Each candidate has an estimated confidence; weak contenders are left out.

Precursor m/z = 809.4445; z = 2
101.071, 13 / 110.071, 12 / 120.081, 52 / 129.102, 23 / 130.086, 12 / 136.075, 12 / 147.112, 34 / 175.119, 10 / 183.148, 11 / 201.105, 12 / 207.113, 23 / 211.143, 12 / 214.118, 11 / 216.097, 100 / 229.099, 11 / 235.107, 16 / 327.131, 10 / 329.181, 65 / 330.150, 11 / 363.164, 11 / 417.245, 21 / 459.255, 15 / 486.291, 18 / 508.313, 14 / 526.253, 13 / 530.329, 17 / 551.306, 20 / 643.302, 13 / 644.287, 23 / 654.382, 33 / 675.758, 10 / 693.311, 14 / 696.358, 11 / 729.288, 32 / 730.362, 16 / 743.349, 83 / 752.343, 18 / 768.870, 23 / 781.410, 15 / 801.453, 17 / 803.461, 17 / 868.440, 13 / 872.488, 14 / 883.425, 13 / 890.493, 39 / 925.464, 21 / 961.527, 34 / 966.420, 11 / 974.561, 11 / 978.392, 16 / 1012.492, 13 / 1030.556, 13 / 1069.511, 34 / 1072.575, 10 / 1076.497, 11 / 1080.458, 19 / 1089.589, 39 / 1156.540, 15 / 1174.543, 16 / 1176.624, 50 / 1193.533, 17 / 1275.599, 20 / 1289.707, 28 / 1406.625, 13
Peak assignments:
101.071: imm(Q)
129.102: y1-H2O
130.086: y1-NH3
147.112: y1
216.097: b2
329.181: b3
417.245: y4
530.329: y5
803.461: y8
872.488: y9-H2O
890.493: y9
961.527: y10
1089.589: y11
1176.624: y12
1289.707: y13
Peptide call: SQILSQASSSVLAQAK - confident
Precursor error: +0.7 ppm | Matched intensity: 37% | Bonds covered: 10 of 15 | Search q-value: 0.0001 | Protein: Flagellin D (flaD, P0C6C6) | Location: 351-366 | Order taken from the database: S1-Q2, S9-V11, A13-A15

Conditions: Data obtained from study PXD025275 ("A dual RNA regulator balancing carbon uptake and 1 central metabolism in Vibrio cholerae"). The specimen is from Vibrio cholerae O1 biovar El Tor str. N16961. Experimental condition: material: cell lysate immunoprecipitate; genotype: wild type with empty vector control; treatment: anti-FLAG pull-down; medium: LB; time: mid-log phase. Digest: trypsin. Instrument = Q Exactive Plus; fragmentation = HCD.